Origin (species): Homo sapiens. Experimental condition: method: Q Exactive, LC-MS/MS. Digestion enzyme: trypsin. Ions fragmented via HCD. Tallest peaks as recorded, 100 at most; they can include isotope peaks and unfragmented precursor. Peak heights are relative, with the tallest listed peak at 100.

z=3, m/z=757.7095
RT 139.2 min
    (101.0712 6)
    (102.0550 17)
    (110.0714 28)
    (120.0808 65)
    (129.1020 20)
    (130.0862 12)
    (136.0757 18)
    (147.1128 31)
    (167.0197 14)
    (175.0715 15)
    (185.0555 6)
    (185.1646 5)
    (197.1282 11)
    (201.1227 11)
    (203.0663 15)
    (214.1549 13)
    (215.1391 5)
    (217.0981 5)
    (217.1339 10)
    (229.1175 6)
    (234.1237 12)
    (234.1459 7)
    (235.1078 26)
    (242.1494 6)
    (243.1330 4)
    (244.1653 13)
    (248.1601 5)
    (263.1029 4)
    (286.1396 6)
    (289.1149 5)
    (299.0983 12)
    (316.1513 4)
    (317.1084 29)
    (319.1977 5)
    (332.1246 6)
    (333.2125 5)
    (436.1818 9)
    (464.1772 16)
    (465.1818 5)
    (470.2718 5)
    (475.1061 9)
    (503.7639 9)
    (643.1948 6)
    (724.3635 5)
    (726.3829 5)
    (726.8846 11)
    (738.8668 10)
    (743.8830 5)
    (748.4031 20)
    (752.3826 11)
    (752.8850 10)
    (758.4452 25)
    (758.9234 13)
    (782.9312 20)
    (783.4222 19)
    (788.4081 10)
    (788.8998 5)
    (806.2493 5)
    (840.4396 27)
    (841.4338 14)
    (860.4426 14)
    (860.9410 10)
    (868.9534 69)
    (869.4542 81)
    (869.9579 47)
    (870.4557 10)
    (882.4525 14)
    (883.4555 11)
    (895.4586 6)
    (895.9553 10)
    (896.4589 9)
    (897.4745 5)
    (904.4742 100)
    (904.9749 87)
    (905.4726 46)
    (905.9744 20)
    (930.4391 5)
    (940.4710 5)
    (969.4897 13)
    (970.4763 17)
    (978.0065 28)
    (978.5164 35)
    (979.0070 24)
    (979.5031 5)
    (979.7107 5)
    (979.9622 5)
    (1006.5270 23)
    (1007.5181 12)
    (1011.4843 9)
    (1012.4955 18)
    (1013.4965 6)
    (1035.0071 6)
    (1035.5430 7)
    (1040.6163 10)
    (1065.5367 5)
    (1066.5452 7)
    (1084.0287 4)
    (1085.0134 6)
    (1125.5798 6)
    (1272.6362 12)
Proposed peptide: DSNFAGDLVRNLEGANQHVSK
Reliability: firm, 99%
Chemical formula: C95H151N31O34; Calculated mass: 2270.1040 Da; Mass error: +1.2 ppm; Backbone bonds with an ion: 11 of 20; From protein: ATP-dependent RNA helicase DDX42 (DDX42, Q86XP3); Protein positions: 606-626; Observed mass: 2270.107 Da
Labelled peaks:
147.11 → y1
234.15 → y2
333.21 → y3
470.27 → y4
840.44 → y8
726.38 → y13²⁺
782.93 → y14²⁺
868.95 → y16²⁺
904.47 → y17²⁺
978.01 → y18²⁺
203.07 → b2
317.11 → b3
464.18 → b4
129.10 → y1-H2O
130.09 → y1-NH3
1065.54 → y10-NH3
860.44 → y16-NH3²⁺
895.46 → y17-H2O²⁺
895.96 → y17-NH3²⁺
185.06 → b2-H2O
299.10 → b3-H2O
175.07 → a2
289.11 → a3
436.18 → a4
201.12 → int. DL-CO
215.14 → int. LE-CO
229.12 → int. DL
243.13 → int. LE
286.14 → int. GDL
101.07 → imm. Q
102.06 → imm. E
110.07 → imm. H
120.08 → imm. F
465.18 → b4 iso1
860.94 → y16-NH3²⁺ iso1
869.45 → y16²⁺ iso1
869.96 → y16²⁺ iso2
870.46 → y16²⁺ iso3
896.46 → y17-NH3²⁺ iso1
904.97 → y17²⁺ iso1
905.47 → y17²⁺ iso2
905.97 → y17²⁺ iso3
978.52 → y18²⁺ iso1